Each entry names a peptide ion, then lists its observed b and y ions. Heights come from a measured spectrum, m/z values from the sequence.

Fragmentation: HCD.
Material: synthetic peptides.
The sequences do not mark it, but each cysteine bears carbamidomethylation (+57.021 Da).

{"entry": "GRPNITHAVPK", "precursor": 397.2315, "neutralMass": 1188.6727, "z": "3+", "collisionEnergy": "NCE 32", "peaks": [[147.113, 21, "y1"], [214.130, 13, "b2"], [244.166, 68, "y2"], [269.658, 2, "b5++"], [276.169, 12, "y5++"], [311.183, 3, "b3"], [320.182, 7, "b6++"], [326.692, 4, "y6++"], [343.234, 8, "y3"], [388.712, 86, "b7++"], [414.271, 9, "y4"], [424.230, 100, "b8++"], [425.226, 71, "b4"], [473.764, 19, "b9++"], [522.291, 2, "b10++"], [538.310, 27, "b5"], [551.330, 10, "y5"], [639.357, 45, "b6"], [652.378, 4, "y6"], [776.416, 5, "b7"], [847.453, 5, "b8"], [946.522, 3, "b9"]]}

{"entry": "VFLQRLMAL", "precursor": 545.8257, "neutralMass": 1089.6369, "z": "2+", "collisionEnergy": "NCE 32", "peaks": [[132.102, 11, "y1"], [203.139, 17, "y2"], [247.144, 28, "b2"], [322.698, 3, "b5++"], [379.240, 3, "b6++"], [603.365, 9, "y5"], [644.388, 9, "b5"], [731.423, 33, "y6"], [757.472, 12, "b6"], [844.507, 100, "y7"], [888.512, 18, "b7"], [959.549, 11, "b8"], [991.576, 26, "y8"]]}

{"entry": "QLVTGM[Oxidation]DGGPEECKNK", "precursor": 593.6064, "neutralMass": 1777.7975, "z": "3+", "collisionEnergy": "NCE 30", "peaks": [[147.113, 6, "y1"], [242.150, 11, "b2"], [261.156, 10, "y2"], [275.144, 3, "y4++"], [341.218, 6, "b3"], [389.251, 3, "y3"], [452.713, 19, "y7++"], [481.224, 7, "y8++"], [509.735, 28, "y9++"], [549.281, 9, "y4"], [567.248, 13, "y10++"], [640.766, 12, "y11++"], [669.277, 66, "y12++"], [678.324, 8, "y5"], [719.800, 100, "y13++"], [769.335, 48, "y14++"], [807.367, 5, "y6"], [825.877, 5, "y15++"], [904.419, 14, "y7"], [961.441, 9, "y8"], [1018.462, 11, "y9"], [1133.489, 8, "y10"]]}

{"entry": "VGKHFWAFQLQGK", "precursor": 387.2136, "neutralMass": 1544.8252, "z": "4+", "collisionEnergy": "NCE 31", "peaks": [[147.113, 48, "y1"], [157.097, 10, "b2"], [204.134, 100, "y2"], [223.142, 5, "y4++"], [332.193, 51, "y3"], [378.203, 11, "b6++"], [413.722, 76, "b7++"], [445.277, 60, "y4"], [487.256, 95, "b8++"], [551.285, 11, "b9++"], [569.319, 16, "b5"], [573.336, 5, "y5"], [755.399, 14, "b6"], [826.436, 35, "b7"], [973.504, 5, "b8"]]}

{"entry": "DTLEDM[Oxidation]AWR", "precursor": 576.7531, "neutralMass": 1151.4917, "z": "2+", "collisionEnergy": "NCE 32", "peaks": [[175.119, 35, "y1"], [217.082, 45, "b2"], [330.166, 6, "b3"], [347.652, 2, "y5++"], [361.198, 21, "y2"], [412.174, 3, "y6++"], [432.235, 20, "y3"], [459.209, 3, "b4"], [468.716, 11, "y7++"], [574.235, 2, "b5"], [579.271, 26, "y4"], [694.298, 78, "y5"], [823.340, 100, "y6"], [936.424, 43, "y7"]]}

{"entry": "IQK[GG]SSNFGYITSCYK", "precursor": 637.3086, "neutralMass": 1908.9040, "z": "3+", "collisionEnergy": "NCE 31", "peaks": [[147.113, 5, "y1"], [242.150, 17, "b2"], [310.176, 10, "y2"], [329.647, 1, "y5++"], [386.189, 3, "y6++"], [386.701, 2, "b6++"], [460.235, 2, "b7++"], [470.207, 15, "y3"], [484.288, 6, "b3"], [488.746, 2, "b8++"], [557.239, 32, "y4"], [570.278, 3, "b9++"], [571.320, 1, "b4"], [658.286, 100, "y5"], [771.371, 63, "y6"], [834.888, 6, "y13++"], [919.463, 4, "b7"], [934.434, 22, "y7"], [976.485, 13, "b8"], [991.455, 38, "y8"], [1138.524, 5, "y9"], [1139.548, 10, "b9"], [1339.599, 2, "y11"], [1426.631, 1, "y12"]]}

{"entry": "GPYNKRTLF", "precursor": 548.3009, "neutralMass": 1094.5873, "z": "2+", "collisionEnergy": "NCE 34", "peaks": [[155.081, 60, "b2"], [166.086, 14, "y1"], [279.170, 3, "y2"], [318.145, 13, "b3"], [358.696, 3, "b6++"], [389.732, 6, "y6++"], [409.219, 8, "b7++"], [432.188, 4, "b4"], [465.761, 23, "b8++"], [471.264, 11, "y7++"], [519.790, 46, "y8++"], [536.319, 29, "y4"], [664.414, 36, "y5"], [716.384, 4, "b6"], [778.457, 97, "y6"], [817.432, 6, "b7"], [941.520, 100, "y7"]]}

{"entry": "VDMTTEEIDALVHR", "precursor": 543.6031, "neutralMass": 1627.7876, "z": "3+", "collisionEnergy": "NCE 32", "peaks": [[175.119, 28, "y1"], [215.103, 62, "b2"], [262.669, 2, "y4++"], [298.187, 4, "y5++"], [312.178, 47, "y2"], [346.143, 6, "b3"], [355.701, 6, "y6++"], [411.246, 49, "y3"], [412.243, 15, "y7++"], [447.191, 6, "b4"], [476.764, 11, "y8++"], [524.330, 32, "y4"], [541.285, 15, "y9++"], [591.809, 36, "y10++"], [595.367, 57, "y5"], [642.333, 36, "y11++"], [707.853, 21, "y12++"], [710.394, 100, "y6"], [765.367, 19, "y13++"], [823.478, 51, "y7"], [952.521, 47, "y8"], [1081.564, 32, "y9"], [1182.611, 23, "y10"], [1283.659, 9, "y11"]]}

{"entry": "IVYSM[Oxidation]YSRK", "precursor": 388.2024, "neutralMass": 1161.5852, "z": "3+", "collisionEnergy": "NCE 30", "peaks": [[147.113, 12, "y1"], [213.160, 21, "b2"], [277.158, 2, "y4++"], [303.214, 6, "y2"], [350.676, 31, "y5++"], [390.246, 29, "y3"], [394.192, 77, "y6++"], [475.724, 67, "y7++"], [525.258, 17, "y8++"], [553.309, 90, "y4"], [700.345, 42, "y5"], [787.377, 100, "y6"], [950.440, 15, "y7"]]}

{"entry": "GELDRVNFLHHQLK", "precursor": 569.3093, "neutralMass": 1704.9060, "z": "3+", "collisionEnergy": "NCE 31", "peaks": [[147.113, 52, "y1"], [187.071, 41, "b2"], [260.197, 19, "y2"], [331.690, 48, "y5++"], [388.255, 15, "y3"], [392.701, 7, "b7++"], [466.235, 11, "b8++"], [525.314, 81, "y4"], [571.283, 7, "b5"], [591.307, 22, "b10++"], [646.373, 22, "y10++"], [659.836, 37, "b11++"], [662.373, 100, "y5"], [670.352, 15, "b6"], [703.886, 33, "y11++"], [723.865, 85, "b12++"], [760.428, 100, "y12++"], [775.457, 15, "y6"], [780.408, 33, "b13++"], [784.395, 56, "b7"], [931.463, 67, "b8"], [1044.547, 48, "b9"], [1181.606, 33, "b10"]]}